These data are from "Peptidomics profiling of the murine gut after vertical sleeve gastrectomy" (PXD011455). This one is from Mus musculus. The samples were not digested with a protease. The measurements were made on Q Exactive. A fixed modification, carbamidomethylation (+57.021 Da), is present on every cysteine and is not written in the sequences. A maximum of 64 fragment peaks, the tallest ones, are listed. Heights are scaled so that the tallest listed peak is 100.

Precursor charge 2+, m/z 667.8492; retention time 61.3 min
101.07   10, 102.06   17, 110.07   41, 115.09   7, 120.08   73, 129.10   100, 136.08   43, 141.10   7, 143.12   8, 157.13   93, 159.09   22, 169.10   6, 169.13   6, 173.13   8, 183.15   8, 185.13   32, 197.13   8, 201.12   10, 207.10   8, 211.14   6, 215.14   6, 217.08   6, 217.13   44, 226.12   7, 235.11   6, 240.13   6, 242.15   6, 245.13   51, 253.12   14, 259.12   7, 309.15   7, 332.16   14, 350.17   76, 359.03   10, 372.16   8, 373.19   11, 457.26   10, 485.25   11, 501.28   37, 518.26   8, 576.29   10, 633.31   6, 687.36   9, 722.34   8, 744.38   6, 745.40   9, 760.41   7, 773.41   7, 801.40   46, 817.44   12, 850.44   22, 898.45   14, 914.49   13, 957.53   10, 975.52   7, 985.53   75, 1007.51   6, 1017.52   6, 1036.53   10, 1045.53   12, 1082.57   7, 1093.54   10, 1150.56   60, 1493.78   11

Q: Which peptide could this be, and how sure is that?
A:
1) AIGGWKFGPAPFS - 0.99

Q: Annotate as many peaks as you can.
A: imm F at 120.08 | PA-CO internal at 141.10 | a2 at 157.13 | imm W at 159.09 | PA internal at 169.10 | b2 at 185.13 | PF-CO internal at 217.13 | GPA internal at 226.12 | y2-H2O at 235.11 | b3 at 242.15 | PF internal at 245.13 | y2 at 253.12 | y3-H2O at 332.16 | y3 at 350.17 | FGPA internal at 373.19 | a5 at 457.26 | b5 at 485.25 | y5 at 518.26 | b7 at 760.41 | b8 at 817.44 | y8 at 850.44 | b9 at 914.49 | a10 at 957.53 | b10 at 985.53 | y9 at 1036.53 | b11 at 1082.57 | y10 at 1093.54 | y11 at 1150.56

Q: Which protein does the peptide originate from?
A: Chitinase-like protein 3 (Chil3, O35744), residues 95 to 107 (other genes whose proteins hold it: 1).

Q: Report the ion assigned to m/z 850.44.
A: For m/z 850.44, the assignment is y8: the last 8 residues (KFGPAPFS), charge 1+.